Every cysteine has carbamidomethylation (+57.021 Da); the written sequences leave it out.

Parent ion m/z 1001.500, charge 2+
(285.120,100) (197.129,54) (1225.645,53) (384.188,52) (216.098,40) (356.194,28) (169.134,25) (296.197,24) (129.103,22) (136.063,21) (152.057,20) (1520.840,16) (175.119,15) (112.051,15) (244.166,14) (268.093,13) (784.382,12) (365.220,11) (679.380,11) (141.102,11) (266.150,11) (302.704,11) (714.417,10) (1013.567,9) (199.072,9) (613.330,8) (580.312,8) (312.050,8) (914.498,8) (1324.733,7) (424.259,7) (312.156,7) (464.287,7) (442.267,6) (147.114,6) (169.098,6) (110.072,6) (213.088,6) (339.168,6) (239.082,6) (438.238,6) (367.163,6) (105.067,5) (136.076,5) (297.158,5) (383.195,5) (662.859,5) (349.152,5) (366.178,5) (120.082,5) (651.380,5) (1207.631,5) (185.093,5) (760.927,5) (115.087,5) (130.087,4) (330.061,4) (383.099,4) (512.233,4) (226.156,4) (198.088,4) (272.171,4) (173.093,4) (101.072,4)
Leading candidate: SQS[Phospho]VPVVPDVAEGSKPTPK
Probability correct: 0.98
Mods: phosphorylation on S3 | Molecular formula: C84H141N22O32P | Calculated mass: 2000.9820 Da | Matched intensity: 67% | Cleavages seen: 11 of 18 | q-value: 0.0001 | Protein match: Uncharacterized protein (NCU04053, Q7RZG3) | Protein positions: 779-797 | Organism: Neurospora crassa | Neutral mass: 2000.985 Da | Residues the ladder does not order: S1-Q2, P5-V6, P8-D9, A11-E12, G13-K15, P16-T17
Peaks accounted for:
101.072: Q immonium
129.103: y1-H2O
130.087: y1-NH3
147.114: y1
169.134: internal VP-CO
185.093: internal PD-CO
197.129: internal VP
198.088: b2-H2O
199.072: b2-NH3
213.088: internal PD
216.098: b2
226.156: y2-H2O
244.166: y2
285.120: b3-H3PO4
296.197: internal VPV
312.156: internal VPD
383.099: b3
383.195: internal PDVA
384.188: b4-H3PO4
424.259: y4-H2O
442.267: y4
580.312: b6-H3PO4
613.330: y12++
662.859: y13++
679.380: b7-H3PO4
714.417: y7
760.927: y15++
914.498: y9
1013.567: y10
1207.631: y12-H2O
1225.645: y12
1324.733: y13
1520.840: y15

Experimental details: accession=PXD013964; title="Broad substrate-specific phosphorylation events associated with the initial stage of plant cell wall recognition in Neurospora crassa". The sample material stems from Neurospora crassa. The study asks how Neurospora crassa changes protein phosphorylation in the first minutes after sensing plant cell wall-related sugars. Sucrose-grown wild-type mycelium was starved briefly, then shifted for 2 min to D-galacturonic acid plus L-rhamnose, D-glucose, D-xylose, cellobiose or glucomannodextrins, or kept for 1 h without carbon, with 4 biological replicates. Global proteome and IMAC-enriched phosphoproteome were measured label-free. Recorded for this sample: strain: FGSC 2489; genotype: wild type; medium: Vogel's salts, pre-grown on 2% sucrose; treatment: D-xylose; dose: 2 mM; time: 2 minute; extract: IMAC phosphopeptide enrichment. Proteolysis was carried out with trypsin. The mass spectrometer was Q Exactive.